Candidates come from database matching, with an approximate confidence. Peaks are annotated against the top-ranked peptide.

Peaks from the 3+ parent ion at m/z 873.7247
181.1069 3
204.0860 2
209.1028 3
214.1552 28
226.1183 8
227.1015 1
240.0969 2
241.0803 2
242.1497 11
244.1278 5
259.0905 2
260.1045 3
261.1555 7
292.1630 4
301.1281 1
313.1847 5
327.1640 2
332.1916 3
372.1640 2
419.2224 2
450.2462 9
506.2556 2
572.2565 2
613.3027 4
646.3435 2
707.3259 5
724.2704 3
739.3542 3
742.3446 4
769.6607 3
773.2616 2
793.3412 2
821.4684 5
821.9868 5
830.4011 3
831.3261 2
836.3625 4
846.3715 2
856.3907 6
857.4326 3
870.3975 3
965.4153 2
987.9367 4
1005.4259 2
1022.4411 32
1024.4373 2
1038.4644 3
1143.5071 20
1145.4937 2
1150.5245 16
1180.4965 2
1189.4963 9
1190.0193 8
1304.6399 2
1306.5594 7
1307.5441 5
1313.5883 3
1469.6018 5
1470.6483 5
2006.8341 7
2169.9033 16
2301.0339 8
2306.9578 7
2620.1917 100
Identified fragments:
m/z 181.1069: int(AH-CO)
m/z 209.1028: int(AH)
m/z 214.1552: a2
m/z 241.0803: int(EE-H2O)
m/z 242.1497: b2
m/z 244.1278: y2-NH3
m/z 259.0905: int(EE)
m/z 261.1555: y2
m/z 292.1630: int(YK)
m/z 301.1281: int(HY)
m/z 313.1847: b3
m/z 332.1916: y3
m/z 372.1640: int(AHY)
m/z 419.2224: y4
m/z 450.2462: b4
m/z 506.2556: y5
m/z 572.2565: b10++
m/z 613.3027: b5
m/z 707.3259: y7
m/z 742.3446: b6
m/z 769.6607: y20+++
m/z 793.3412: y21+++
m/z 836.3625: y8
m/z 870.3975: b7
m/z 965.4153: y9
m/z 1005.4259: y10-NH3
m/z 1022.4411: y10
m/z 1143.5071: b10
m/z 1145.4937: y20-NH3++
m/z 1150.5245: y11
m/z 1180.4965: y21-H2O++
m/z 1189.4963: y21++
m/z 1306.5594: b11
m/z 1313.5883: y12
m/z 1469.6018: b12
m/z 2006.8341: y18
m/z 2169.9033: y19
m/z 2306.9578: y20
ID: [Carbamidomethyl]-AIAHYEQSADYYKGEESNSSANK
Posterior probability: 0.70
Competing matches: anything else (0.30)
Neutral mass: 2618.152 Da

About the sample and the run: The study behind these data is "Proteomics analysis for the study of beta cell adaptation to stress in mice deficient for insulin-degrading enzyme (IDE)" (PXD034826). Biological source: Mus musculus. The sample: strain: NOD; material: pancreatic islets. Proteins were cut into peptides with trypsin. Tandem mass spectra were obtained on timsTOF. The software merged each recognised isotope cluster into one peak at charge 1.